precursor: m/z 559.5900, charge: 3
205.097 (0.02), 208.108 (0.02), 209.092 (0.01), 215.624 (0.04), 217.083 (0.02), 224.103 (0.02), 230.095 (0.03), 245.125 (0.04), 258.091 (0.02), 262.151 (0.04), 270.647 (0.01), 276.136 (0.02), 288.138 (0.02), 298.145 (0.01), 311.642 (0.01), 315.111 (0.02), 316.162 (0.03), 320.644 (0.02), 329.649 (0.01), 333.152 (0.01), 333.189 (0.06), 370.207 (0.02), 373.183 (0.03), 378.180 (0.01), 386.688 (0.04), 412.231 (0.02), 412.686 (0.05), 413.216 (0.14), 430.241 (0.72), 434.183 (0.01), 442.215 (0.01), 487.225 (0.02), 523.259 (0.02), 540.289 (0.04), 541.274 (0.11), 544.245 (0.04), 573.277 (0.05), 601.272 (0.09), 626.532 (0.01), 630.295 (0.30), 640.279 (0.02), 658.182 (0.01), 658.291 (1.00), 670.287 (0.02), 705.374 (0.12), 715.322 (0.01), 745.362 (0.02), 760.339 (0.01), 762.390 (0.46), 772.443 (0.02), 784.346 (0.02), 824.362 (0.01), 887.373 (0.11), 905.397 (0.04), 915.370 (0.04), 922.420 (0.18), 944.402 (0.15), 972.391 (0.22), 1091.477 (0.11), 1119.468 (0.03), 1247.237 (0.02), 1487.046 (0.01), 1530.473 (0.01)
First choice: SERGGGGGPC(cam)GFQPASR, 99%
Chemical formula: C67H105N25O24S; Cleavages seen: 13 of 16; Protein's organism: Homo sapiens; Measured neutral mass: 1675.748 Da; Order not fixed by the main ion series: S1-E2, S16-R17
Peak assignments:
internal GF	205.10
y4^2	215.62
b2	217.08
internal PC(cam)-CO	230.10
y2-NH3	245.13
internal PC(cam)	258.09
y2	262.15
y5-H2O^2	270.65
internal FQ	276.14
internal GPC(cam)	315.11
y3-NH3	316.16
b8-H2O^2	320.64
b8^2	329.65
y3	333.19
b3	373.18
b9^2	378.18
y4-H2O	412.23
y4-NH3	413.22
y4	430.24
b5	487.23
y5-H2O	540.29
y5-NH3	541.27
b6	544.25
a7	573.28
b7	601.27
a8	630.30
b8-H2O	640.28
b8	658.29
y6	705.37
y7-NH3	745.36
y7	762.39
y8-NH3	905.40
b10	915.37
y8	922.42
a11	944.40
b11	972.39
a12	1091.48
b12	1119.47

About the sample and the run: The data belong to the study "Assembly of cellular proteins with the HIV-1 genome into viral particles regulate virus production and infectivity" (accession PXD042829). Organism of origin: Homo sapiens. Experimental condition: strain: Jurkat Flp-In T-REx; material: GFP-trap immunoprecipitate from cell lysate. The digest was prepared with trypsin. Source instrument: Q Exactive. Peaks come from MaxQuant's processed lists, in which most multiply charged fragments are given as 1+.